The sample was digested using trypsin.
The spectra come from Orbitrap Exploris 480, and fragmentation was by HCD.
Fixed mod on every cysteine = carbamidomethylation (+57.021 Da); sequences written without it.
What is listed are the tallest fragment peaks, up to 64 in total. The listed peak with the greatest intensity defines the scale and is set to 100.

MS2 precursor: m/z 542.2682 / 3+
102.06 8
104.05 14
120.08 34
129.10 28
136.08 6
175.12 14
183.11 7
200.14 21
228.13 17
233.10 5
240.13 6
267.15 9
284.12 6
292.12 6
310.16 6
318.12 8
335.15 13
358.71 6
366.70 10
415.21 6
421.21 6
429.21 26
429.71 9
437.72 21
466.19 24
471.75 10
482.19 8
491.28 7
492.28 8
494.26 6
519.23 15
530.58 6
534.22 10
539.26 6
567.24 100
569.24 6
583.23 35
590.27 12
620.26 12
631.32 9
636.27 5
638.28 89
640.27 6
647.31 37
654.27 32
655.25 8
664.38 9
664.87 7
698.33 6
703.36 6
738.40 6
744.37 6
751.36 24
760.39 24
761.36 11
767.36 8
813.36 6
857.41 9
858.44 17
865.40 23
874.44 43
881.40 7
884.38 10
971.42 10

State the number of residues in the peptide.
Length: 13 residues.

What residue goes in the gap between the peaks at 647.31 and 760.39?
The difference is 113.08, which corresponds to leucine or isoleucine (L/I), residue mass 113.08.

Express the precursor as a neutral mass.
Neutral mass: 1623.783 Da; formula: (m/z − 1.00728) × 3.

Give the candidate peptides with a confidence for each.
M(ox)EKELINLATMCR [very high, 99%]

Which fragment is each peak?
imm E = 102.06 | imm M = 104.05 | y1+ = 175.12 | IN-CO internal = 200.14 | IN internal = 228.13 | TM internal = 233.10 | y4++ = 284.12 | y2-NH3+ = 318.12 | y2+ = 335.15 | b7-NH3++ = 429.21 | b7++ = 437.72 | y3+ = 466.19 | b8++ = 494.26 | b4+ = 534.22 | y4+ = 567.24 | y5-H2O+ = 620.26 | y5+ = 638.28 | b5+ = 647.31 | y6+ = 751.36 | b6+ = 760.39 | b7-NH3+ = 857.41 | y7+ = 865.40 | b7+ = 874.44